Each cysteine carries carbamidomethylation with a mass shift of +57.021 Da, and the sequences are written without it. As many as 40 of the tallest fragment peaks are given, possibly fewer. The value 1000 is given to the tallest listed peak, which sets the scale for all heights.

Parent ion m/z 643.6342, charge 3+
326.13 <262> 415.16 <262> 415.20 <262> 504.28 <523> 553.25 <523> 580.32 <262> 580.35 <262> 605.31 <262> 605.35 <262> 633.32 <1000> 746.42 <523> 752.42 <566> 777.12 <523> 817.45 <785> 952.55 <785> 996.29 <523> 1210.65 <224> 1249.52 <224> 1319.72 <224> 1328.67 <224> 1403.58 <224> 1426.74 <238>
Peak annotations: 504.28 = y4, 633.32 = y5, 746.42 = y6, 817.45 = y7
Top hit: FSMNPFCDIALEESLR [high]
Monoisotopic mass: 1927.8808 Da
Precursor mass error: -0.0 ppm
Intensity explained: 32%
Bonds covered: 4 of 15
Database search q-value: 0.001
Stretches of unproven order: F1-I9, E13-R16

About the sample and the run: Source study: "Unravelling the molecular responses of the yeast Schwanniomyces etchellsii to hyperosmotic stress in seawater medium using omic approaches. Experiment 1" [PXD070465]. Sample details: organism: Schwanniomyces etchellsii; strain: CECT 11406; material: yeast cells. The protein sample was treated with trypsin for digestion. The mass spectrometer was TripleTOF 6600+.